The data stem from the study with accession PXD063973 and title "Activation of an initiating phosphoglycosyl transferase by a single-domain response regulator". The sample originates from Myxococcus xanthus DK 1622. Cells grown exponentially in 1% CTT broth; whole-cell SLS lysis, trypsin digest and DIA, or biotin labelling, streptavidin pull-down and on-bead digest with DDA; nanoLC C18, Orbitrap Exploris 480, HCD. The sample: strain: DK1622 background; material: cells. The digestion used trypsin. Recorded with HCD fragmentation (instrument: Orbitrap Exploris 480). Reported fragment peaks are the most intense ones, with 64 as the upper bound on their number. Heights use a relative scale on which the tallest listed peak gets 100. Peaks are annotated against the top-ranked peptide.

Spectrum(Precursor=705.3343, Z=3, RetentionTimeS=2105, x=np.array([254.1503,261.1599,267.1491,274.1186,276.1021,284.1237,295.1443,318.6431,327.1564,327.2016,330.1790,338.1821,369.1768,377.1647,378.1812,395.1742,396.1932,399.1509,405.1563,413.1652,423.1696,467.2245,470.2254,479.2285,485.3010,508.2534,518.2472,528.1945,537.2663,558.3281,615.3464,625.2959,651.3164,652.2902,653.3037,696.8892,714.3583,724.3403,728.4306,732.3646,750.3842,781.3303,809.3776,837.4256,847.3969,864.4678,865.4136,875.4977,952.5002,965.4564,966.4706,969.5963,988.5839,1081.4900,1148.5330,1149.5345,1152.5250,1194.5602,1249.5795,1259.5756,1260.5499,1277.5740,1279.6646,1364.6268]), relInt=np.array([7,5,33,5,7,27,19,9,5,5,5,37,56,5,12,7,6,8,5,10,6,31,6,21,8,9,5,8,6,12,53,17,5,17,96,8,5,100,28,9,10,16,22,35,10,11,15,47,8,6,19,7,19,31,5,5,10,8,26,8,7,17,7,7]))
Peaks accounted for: 254.1503 is int. PGV, 267.1491 is a2+, 284.1237 is int. DPA, 295.1443 is b2+, 318.6431 is y4-NH3++, 327.1564 is y4++, 338.1821 is y2+, 369.1768 is int. PGVD, 378.1812 is b3-H2O+, 396.1932 is b3+, 399.1509 is int. DPAD, 413.1652 is int. PADE, 467.2245 is y3+, 479.2285 is b4-H2O+, 537.2663 is int. PGVDPA, 625.2959 is y10++, 651.3164 is b6+, 653.3037 is y4+, 724.3403 is y5+, 732.3646 is b7-H2O+, 750.3842 is b7+, 809.3776 is y14++, 837.4256 is y6+, 847.3969 is b8-H2O+, 865.4136 is b8+, 966.4706 is y7+, 1081.4900 is y8+, 1148.5330 is b11+, 1149.5345 is b11+ isotope, 1152.5250 is y9+, 1249.5795 is y10+, 1259.5756 is b12-H2O+, 1277.5740 is b12+, 1364.6268 is y11+
Candidates, best first:
1. FFTTPGVDPADELAWEYR (secure, 99%)
Monoisotopic mass: 2112.9793 Da
Backbone bonds with an ion: 14 of 17
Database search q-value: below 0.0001
Taxon: Myxococcus xanthus
Measured neutral mass: 2112.981 Da
Order not shown by the fragments: P5-G6, Y17-R18